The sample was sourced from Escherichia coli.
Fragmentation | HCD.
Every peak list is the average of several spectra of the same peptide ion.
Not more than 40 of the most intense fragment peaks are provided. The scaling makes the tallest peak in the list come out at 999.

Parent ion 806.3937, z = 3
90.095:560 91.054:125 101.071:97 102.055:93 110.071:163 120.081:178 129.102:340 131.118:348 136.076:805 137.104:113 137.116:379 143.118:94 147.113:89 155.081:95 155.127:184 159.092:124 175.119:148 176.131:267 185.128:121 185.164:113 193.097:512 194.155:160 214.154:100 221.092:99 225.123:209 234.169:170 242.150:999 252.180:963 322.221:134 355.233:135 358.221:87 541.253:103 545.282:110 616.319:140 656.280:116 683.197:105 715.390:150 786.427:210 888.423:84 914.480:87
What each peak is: {"101.071": "immonium Q", "102.055": "immonium E", "159.092": "immonium W", "175.119": "y1", "242.150": "internal-AVA", "252.180": "b2-18", "541.253": "b5-18", "545.282": "y4", "616.319": "y5", "715.390": "y6", "786.427": "y7", "888.423": "b8", "914.480": "y8"}
Peptide candidates:
1. RLGCEVTEGKDEWQAVAPSWR [0.90]
Modified residues: none
Chemical formula: C105H161N31O33S
Explained intensity: 36%
Protein match: Phenylalanine--tRNA ligase beta subunit (pheT, P07395)
Taxon: Escherichia coli
Order not shown by the fragments: R1-E8, G9-W13, P18-W20